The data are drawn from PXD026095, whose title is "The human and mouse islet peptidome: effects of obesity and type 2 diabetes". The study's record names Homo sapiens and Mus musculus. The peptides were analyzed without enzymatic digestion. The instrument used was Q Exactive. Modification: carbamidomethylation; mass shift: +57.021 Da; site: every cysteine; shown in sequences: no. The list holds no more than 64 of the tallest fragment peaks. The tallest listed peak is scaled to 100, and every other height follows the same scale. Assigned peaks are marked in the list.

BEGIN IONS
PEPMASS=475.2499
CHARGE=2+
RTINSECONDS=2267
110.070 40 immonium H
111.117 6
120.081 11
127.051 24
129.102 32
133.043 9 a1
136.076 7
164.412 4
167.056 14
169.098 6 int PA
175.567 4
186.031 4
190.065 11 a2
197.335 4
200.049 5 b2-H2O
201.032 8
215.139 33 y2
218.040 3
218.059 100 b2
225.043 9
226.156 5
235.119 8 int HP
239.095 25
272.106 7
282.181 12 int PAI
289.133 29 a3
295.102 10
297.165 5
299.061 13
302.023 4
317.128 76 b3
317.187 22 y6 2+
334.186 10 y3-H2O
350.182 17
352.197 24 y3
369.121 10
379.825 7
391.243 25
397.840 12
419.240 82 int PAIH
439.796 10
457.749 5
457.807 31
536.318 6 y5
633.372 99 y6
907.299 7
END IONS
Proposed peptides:
1. CGVPAIHPV (0.85)
Share of listed intensity explained: 64%; Observed mass: 948.485 Da; Residues the ladder does not order: C1-G2, A5-I6, P8-V9